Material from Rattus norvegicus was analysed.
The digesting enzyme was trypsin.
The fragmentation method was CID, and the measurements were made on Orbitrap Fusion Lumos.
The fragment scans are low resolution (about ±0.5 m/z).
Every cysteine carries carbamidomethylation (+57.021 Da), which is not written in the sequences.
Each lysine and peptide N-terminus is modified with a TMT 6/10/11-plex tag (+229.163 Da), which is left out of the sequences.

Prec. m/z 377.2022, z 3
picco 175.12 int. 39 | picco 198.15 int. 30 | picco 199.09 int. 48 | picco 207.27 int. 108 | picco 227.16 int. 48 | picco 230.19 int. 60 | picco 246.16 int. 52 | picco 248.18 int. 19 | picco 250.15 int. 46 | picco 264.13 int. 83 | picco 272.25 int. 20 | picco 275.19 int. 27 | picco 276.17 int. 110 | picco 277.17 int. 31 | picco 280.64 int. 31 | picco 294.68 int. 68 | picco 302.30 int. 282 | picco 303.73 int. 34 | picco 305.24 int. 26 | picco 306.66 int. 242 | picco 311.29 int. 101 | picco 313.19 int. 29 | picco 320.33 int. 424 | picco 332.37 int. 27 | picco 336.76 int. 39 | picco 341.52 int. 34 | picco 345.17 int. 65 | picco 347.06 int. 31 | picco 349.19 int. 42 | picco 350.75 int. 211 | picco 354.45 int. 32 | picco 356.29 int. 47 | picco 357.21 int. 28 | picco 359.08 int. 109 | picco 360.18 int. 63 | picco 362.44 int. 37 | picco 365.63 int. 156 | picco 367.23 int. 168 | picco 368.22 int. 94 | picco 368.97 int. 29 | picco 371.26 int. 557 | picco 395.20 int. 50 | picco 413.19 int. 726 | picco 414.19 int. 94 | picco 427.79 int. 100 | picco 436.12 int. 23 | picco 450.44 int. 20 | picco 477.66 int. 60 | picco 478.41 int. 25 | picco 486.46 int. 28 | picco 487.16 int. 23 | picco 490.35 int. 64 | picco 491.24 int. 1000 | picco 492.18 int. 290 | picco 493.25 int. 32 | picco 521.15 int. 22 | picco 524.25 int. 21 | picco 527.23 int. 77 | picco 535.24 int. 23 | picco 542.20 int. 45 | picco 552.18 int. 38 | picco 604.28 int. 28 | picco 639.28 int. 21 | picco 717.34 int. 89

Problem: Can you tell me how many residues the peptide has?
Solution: 7 residues long.

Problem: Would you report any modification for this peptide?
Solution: No, nothing to report.

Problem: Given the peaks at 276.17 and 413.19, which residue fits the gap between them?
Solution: The separation is 137.02, consistent with histidine (H) at residue mass 137.06.

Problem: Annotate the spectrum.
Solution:
  175.12 y1
  207.27 y3 2+
  276.17 y2
  311.29 y5-H2O 2+
  320.33 y5 2+
  349.19 a1
  359.08 b4 2+
  371.26 precursor-H2O 3+
  413.19 y3
  414.19 y3 isotope
  427.79 b5 2+
  491.24 b2
  492.18 b2 isotope
  542.20 y4
  639.28 y5
  717.34 b4

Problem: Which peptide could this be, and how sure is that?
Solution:
#1 FNPEHTR, probability 98%

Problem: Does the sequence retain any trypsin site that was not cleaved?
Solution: None.